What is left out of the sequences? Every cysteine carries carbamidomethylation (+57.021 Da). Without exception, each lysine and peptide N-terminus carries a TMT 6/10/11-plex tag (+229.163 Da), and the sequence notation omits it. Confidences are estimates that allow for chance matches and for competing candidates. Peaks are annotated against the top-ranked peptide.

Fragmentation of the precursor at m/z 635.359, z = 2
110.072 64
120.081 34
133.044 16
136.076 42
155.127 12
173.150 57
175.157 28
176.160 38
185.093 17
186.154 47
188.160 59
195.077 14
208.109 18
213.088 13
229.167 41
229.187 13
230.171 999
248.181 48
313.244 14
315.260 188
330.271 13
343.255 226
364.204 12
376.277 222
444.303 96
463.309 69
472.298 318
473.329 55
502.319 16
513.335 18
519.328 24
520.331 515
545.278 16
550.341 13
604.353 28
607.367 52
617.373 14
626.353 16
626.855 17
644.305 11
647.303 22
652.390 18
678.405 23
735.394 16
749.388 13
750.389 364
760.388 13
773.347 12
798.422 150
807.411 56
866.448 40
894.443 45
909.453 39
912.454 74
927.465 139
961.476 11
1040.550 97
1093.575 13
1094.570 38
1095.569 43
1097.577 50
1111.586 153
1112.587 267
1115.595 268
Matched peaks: 376.277 y1 +K, 463.309 y2 +S, 520.331 y3 +G, 798.422 y5 +YD, 927.465 y6 +Q(+0.98), 343.255 b1 +L, 472.298 b2 +Q(+0.98), 750.389 b4 +YD, 807.411 b5 +G, 894.443 b6 +S, 502.319 y3-H2O, 909.453 y6-H2O, 315.260 a1, 444.303 a2, 607.367 a3, 866.448 a6, 626.353 prec-H2O++, 136.076 imm(Y), 230.171 tag ion, 626.855 prec-H2O++ 13C
Candidate: LQ(+0.98)YDGSK (65%); alternatively LQ(+0.98)YGDSK (10%); alternatively none of these (25%)
The order of two neighbouring residues is in doubt.
Observed mass: 1268.703 Da

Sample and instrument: Sample organism: Mus musculus. Conditions of this sample: strain: C57BL/6J; material: pancreatic islets.